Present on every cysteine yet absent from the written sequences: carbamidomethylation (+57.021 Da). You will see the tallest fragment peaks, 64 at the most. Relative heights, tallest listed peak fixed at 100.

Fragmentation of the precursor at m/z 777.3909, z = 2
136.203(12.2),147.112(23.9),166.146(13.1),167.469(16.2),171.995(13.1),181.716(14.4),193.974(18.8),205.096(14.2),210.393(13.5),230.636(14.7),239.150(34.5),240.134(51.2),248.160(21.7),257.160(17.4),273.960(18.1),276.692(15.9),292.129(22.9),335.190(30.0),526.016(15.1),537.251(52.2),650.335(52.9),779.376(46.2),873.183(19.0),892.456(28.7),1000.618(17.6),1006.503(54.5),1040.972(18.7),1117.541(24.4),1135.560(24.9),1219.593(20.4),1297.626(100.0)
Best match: KQYQNIEISDSTK
Posterior probability: 0.99
Calculated monoisotopic mass: 1552.7733 Da; Bonds covered: 9 of 12; Source protein: Putative cysteine ligase BshC (bshC, A5F9Z4); Taxon: Flavobacterium johnsoniae; Residues the ladder does not order: K1-Q2, Y3-Q4, S9-D10
Ions assigned:
136.203(12.2) = ?,147.112(23.9) = y_1,166.146(13.1) = ?,167.469(16.2) = ?,171.995(13.1) = ?,181.716(14.4) = ?,193.974(18.8) = ?,205.096(14.2) = ?,210.393(13.5) = ?,230.636(14.7) = ?,239.150(34.5) = b_2-H2O,240.134(51.2) = b_2-NH3,248.160(21.7) = y_2,257.160(17.4) = b_2,273.960(18.1) = ?,276.692(15.9) = ?,292.129(22.9) = internal QY,335.190(30.0) = y_3,526.016(15.1) = ?,537.251(52.2) = y_5,650.335(52.9) = y_6,779.376(46.2) = y_7,873.183(19.0) = ?,892.456(28.7) = y_8,1000.618(17.6) = ?,1006.503(54.5) = y_9,1040.972(18.7) = ?,1117.541(24.4) = y_10-NH3,1135.560(24.9) = ?,1219.593(20.4) = b_10,1297.626(100.0) = y_11

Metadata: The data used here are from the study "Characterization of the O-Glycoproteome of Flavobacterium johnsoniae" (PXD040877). The biological source of the sample is Flavobacterium johnsoniae UW101. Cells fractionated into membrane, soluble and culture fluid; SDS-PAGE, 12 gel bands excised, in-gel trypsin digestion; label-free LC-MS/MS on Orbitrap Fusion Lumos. Cleavage enzyme: trypsin. Run on Orbitrap Fusion Lumos.